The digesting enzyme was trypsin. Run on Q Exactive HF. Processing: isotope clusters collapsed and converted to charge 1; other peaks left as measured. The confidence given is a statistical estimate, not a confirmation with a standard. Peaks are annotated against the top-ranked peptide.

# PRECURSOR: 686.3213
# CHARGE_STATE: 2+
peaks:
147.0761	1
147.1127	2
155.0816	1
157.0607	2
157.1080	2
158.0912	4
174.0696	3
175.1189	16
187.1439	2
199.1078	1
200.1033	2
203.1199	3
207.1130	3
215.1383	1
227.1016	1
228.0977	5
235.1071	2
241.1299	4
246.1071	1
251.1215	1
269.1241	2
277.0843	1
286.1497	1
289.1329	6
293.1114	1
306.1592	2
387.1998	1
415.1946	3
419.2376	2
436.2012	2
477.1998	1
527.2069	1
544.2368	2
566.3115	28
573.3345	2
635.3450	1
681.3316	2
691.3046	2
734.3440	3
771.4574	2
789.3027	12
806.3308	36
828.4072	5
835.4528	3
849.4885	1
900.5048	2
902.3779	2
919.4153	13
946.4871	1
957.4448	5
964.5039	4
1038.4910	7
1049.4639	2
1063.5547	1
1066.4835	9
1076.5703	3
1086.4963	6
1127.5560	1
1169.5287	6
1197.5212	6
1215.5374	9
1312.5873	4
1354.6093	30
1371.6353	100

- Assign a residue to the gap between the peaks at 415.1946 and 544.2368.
  The observed gap, 129.0422, agrees with the residue mass of glutamate (E), 129.0426.

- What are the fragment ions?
  175.12	y1
306.16	y2
566.31	y4
828.41	y6
957.44	y7
1086.50	y8
1215.54	y9
286.15	b2
415.19	b3
544.24	b4
691.30	b5
806.33	b6
919.42	b7
1066.48	b8
1197.52	b9
157.11	y1-H2O
158.09	y1-NH3
289.13	y2-NH3
436.20	y3-NH3
269.12	b2-NH3
527.21	b4-NH3
789.30	b6-NH3
1049.46	b8-NH3
387.20	a3
1038.49	a8
1169.53	a9
1371.64	parent

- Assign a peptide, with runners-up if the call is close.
  - REEEFDLFMR, probability 99%